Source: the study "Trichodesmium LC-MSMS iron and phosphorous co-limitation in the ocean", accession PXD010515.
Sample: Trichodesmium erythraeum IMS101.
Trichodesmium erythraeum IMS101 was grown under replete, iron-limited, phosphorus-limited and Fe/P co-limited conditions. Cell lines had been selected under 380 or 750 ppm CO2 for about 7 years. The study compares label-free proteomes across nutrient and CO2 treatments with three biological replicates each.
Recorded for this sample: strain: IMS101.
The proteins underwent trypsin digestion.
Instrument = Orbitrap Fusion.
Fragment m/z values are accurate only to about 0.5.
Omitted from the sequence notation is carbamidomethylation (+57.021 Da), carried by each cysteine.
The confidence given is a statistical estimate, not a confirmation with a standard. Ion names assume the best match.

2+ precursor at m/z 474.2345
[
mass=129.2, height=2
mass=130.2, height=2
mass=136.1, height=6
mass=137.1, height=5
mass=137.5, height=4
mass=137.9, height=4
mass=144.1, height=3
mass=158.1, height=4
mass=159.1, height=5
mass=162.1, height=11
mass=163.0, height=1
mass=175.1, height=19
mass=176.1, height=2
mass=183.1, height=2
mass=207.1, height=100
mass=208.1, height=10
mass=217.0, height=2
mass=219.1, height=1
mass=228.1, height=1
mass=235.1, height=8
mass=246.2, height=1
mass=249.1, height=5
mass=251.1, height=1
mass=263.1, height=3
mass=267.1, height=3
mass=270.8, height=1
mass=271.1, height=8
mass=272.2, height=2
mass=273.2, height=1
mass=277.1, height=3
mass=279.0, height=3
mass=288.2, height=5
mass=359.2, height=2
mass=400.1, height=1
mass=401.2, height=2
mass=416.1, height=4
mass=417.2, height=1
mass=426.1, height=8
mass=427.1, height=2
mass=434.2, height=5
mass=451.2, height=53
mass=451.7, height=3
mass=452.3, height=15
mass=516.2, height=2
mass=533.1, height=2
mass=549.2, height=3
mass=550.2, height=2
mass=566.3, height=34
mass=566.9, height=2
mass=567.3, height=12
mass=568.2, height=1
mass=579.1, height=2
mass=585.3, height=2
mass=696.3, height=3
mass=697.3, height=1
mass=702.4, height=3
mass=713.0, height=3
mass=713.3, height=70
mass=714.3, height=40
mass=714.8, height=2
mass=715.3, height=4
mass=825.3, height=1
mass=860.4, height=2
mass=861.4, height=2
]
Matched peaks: {"y_1+ +R": 175.1, "y_2+ +L": 288.2, "y_3+ +Y": 451.2, "y_4+ +D": 566.3, "y_5+ +F": 713.3, "y_6+ +F": 860.4, "b_2+ +SF": 235.1, "y_1-NH3+": 158.1, "y_2-NH3+": 271.1, "y_3-NH3+": 434.2, "y_4-NH3+": 549.2, "y_5-NH3+": 696.3, "a_2+": 207.1, "immonium Y": 136.1, "y_5-NH3+ isotope": 697.3, "y_5+ isotope": 714.3}
Interpretation: SFFDYLR [high, 99%]
Modifications: none
Chemical formula: C46H62N10O12
Precursor error: -0.4 ppm
Explained intensity: 69%
Backbone bonds with an ion: 6 of 6
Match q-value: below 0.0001
Species: Trichodesmium erythraeum
Order not fixed by the main ion series: none